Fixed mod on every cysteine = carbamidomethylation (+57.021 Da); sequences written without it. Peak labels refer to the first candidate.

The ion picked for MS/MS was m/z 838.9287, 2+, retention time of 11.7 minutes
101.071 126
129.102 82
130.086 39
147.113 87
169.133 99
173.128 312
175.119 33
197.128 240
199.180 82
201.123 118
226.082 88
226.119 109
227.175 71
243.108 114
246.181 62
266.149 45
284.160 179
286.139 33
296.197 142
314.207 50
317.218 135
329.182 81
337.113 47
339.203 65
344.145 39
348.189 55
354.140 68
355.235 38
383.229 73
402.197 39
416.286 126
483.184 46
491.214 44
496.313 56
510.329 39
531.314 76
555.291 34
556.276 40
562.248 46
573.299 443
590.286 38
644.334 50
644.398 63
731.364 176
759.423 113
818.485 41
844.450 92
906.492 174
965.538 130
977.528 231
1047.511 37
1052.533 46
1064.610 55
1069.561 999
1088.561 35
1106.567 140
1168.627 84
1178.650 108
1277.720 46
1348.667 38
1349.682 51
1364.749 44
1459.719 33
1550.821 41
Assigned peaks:
mz,ion
173.13,a(2)
977.53,y(9)
906.49,y(8)
1106.57,y(10)
317.22,y(3)
101.07,imm. Q
416.29,y(4)
201.12,b(2)
759.42,y(7)
147.11,y(1)
129.10,y(1)-H2O
329.18,b(3)
531.31,y(5)
644.40,y(6)
246.18,y(2)
1349.68,y(12) iso1
491.21,internal-FDLD
344.15,internal-DLD
130.09,y(1)-NH3
1348.67,y(12)
1088.56,y(10)-H2O
286.14,internal-DVA
Peptide candidates: {"SIQNQEAFDLDVAVK": 0.99}
Calculated mass: 1675.8417 Da
Intensity explained: 34%
Bond coverage: 12 of 14
Measured neutral mass: 1675.843 Da
Stretches of unproven order: S1-I2, N4-Q5

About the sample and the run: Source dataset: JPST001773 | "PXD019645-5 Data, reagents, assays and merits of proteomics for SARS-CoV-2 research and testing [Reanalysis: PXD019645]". Proteins were proteolysed with trypsin. Mass spectrometer: Orbitrap Fusion Lumos.